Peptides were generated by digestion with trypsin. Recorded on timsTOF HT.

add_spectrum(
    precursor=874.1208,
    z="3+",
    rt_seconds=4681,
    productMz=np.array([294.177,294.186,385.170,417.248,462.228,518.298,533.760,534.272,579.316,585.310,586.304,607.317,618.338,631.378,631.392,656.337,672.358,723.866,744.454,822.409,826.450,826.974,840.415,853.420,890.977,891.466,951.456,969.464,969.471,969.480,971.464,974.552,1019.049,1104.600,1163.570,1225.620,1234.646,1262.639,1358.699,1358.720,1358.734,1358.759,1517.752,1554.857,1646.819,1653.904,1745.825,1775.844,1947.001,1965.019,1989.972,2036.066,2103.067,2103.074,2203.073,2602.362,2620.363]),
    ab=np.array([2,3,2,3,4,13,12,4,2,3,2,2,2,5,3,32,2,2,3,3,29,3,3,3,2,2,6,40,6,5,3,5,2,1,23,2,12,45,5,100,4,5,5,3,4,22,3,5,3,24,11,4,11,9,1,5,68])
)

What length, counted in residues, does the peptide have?
It contains 24 residues.

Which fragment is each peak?
y3 +EIR at 417.248; y4 +T at 518.298; y5 +L at 631.378; y6 +L at 744.454; y8 +ET at 974.552; y12 at 1358.720; y14 +PV at 1554.857; y15(2+) +P at 826.450; y16(2+) +E at 890.977; y18 +PS at 1965.019; y19 +A at 2036.066; b5 at 585.310; b6 +A at 656.337; b8 +PS at 840.415; b9 +E at 969.464; b10(2+) +P at 533.760; b11 +P at 1163.570; b12 +V at 1262.639; b14(2+) +PS at 723.866; b15 +A at 1517.752; b16 +E at 1646.819; b17 +E at 1775.844; b19 +TL at 1989.972; b20 +L at 2103.067; y10-NH3(2+) at 579.316; y18-H2O at 1947.001; b8-H2O at 822.409; b9-H2O at 951.456; a12 at 1234.646; prec at 2620.363; APSE internal at 385.170

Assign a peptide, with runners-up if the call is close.
REEAVAPSEPPVPSAEETLLTEIR
Est. probability: 0.99
Next best: none

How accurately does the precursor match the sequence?
Calculation gives m/z 874.1203, hence an error of +0.5 ppm.